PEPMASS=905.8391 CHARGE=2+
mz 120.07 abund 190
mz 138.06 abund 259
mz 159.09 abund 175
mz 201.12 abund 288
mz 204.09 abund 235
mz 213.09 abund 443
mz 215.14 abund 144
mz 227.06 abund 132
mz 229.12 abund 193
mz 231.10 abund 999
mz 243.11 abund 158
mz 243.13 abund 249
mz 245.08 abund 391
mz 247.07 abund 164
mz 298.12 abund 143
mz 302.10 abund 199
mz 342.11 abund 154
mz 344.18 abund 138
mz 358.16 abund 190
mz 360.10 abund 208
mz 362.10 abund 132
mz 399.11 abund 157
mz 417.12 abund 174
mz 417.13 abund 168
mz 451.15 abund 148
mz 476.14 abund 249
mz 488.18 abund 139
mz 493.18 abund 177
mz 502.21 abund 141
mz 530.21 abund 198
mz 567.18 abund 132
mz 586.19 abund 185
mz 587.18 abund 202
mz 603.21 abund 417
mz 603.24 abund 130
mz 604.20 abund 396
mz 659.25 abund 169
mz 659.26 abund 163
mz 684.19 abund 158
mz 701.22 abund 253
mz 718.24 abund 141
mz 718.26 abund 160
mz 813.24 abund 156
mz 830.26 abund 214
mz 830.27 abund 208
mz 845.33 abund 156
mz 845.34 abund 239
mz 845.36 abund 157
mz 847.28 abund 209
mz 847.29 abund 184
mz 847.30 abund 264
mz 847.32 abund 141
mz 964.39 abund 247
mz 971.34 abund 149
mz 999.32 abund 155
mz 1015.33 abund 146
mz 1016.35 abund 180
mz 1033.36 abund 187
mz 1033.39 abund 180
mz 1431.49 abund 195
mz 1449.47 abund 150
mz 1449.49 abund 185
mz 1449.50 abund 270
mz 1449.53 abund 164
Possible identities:
* MDDNQNEWGDEDLET (almost certain, 99%)
Modified residues: none | Molecular formula: C72H103N19O34S | Theoretical neutral mass: 1809.6636 Da | Error: +0.1 ppm | Bonds covered: 9 of 14 | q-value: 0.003 | Source protein: Neurogenic locus notch homolog protein 1 (NOTCH1, P46531) | Taxon: Homo sapiens | Measured neutral mass: 1809.664 Da
Matched peaks: 120.07 = y1, 964.39 = y8, 247.07 = b2, 362.10 = b3, 476.14 = b4, 604.20 = b5, 718.24 = b6, 847.29 = b7, 1033.36 = b8, 1449.49 = b12, 231.10 = y2-H2O, 344.18 = y3-H2O, 586.19 = b5-H2O, 587.18 = b5-NH3, 701.22 = b6-NH3, 830.26 = b7-NH3, 1016.35 = b8-NH3, 1431.49 = b12-H2O, 302.10 = internal GDE, 358.16 = internal EDL, 360.10 = internal DED, 417.13 = internal GDED, 488.18 = internal EWGD, 159.09 = Imm-W

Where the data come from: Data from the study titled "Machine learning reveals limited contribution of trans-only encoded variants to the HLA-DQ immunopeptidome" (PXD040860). Sample organism: Homo sapiens. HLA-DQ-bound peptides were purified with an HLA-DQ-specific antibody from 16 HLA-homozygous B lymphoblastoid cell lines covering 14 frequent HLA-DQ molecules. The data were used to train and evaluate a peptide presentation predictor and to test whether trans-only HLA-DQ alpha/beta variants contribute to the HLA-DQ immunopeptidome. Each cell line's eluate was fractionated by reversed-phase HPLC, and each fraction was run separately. Sample details: run type: fraction series; material: HLA-homozygous B lymphoblastoid cells; medium: RPMI with 15% fetal bovine serum and sodium pyruvate; extract: HLA-DQ-bound peptides (SPVL3 antibody affinity eluate); fraction: RP-HPLC fraction 20. Digestion: none; peptides measured without protease treatment. Instrument: TripleTOF 5600.